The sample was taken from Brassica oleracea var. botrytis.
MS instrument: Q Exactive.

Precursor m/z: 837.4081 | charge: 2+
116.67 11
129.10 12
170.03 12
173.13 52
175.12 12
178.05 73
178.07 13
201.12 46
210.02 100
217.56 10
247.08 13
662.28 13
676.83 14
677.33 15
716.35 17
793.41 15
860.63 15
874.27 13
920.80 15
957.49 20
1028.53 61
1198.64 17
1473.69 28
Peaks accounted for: none made
Candidate: none found
Observed mass: 1672.802 Da